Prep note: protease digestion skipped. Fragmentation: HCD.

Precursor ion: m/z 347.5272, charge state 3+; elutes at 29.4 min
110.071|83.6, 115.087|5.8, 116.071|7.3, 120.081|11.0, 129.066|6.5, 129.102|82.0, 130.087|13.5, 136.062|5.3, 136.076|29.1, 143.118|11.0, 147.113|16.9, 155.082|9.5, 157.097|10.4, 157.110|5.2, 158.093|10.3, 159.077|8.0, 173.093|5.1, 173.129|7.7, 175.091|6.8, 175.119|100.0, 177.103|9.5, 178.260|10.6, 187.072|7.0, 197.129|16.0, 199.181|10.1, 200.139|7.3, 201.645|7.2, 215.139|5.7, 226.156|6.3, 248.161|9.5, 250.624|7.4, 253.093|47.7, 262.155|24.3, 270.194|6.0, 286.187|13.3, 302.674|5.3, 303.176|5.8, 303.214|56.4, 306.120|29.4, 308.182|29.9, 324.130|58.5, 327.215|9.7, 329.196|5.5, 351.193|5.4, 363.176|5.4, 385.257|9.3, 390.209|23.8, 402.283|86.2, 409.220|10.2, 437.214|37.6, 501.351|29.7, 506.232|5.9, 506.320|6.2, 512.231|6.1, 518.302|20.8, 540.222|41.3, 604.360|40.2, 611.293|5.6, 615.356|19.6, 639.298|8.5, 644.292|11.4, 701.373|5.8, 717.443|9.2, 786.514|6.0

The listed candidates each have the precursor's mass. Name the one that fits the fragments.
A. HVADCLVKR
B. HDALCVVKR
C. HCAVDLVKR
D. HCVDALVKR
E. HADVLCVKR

HDALCVVKR, choice B. Matches (b and y ions) = 5 for A, 12 for B, 5 for C, 5 for D and 7 for E.

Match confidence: 0.99
Explained peaks: 110.071 = immonium H, 157.110 = y(1)-H2O, 158.093 = y(1)-NH3, 159.077 = internal-DA-CO, 175.119 = y(1), 187.072 = internal-DA, 201.645 = y(3) 2+, 253.093 = b(2), 286.187 = y(2)-NH3, 303.214 = y(2), 306.120 = b(3)-H2O, 324.130 = b(3), 385.257 = y(3)-NH3, 402.283 = y(3), 409.220 = a(4), 437.214 = b(4), 501.351 = y(4), 512.231 = a(5), 540.222 = b(5), 604.360 = y(5), 611.293 = a(6), 639.298 = b(6), 717.443 = y(6)